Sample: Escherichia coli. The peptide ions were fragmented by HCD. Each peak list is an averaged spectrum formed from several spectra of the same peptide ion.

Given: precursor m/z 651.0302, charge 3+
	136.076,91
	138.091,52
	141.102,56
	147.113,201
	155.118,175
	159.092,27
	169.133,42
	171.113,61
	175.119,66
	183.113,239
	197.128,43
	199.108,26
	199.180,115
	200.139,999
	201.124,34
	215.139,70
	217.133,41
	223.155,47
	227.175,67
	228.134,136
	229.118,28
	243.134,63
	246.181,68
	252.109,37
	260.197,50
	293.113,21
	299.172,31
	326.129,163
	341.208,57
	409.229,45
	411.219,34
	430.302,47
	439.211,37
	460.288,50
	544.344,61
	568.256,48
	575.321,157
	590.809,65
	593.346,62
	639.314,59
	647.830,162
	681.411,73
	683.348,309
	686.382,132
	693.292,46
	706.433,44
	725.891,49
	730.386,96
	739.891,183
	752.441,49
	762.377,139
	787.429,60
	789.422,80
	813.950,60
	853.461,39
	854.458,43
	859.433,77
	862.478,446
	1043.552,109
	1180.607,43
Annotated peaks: 147.113 y1+ +K; 246.181 y2+ +V; 430.302 y4+ +AL; 544.344 y5+ +N; 681.411 y6+ +H; 341.208 y6++; 752.441 y7+ +A; 813.950 y14++; 862.478 y15++ +P; 575.321 y15+++; 228.134 b2+ +NL; 853.461 b15++; 200.139 a2+; 299.172 int NAL; 730.386 int PFTRLD
Peptide: NLPFTRLDELAHNALVK
Probability correct: 99%
Elemental formula: C88H143N25O25
Intensity explained: 42%
Bond coverage: 8 of 16
Source protein: Acyl-coenzyme A dehydrogenase (fadE, Q47146)
Protein positions: 749-765
Order taken from the database: N1-L2, F4-L10, A14-L15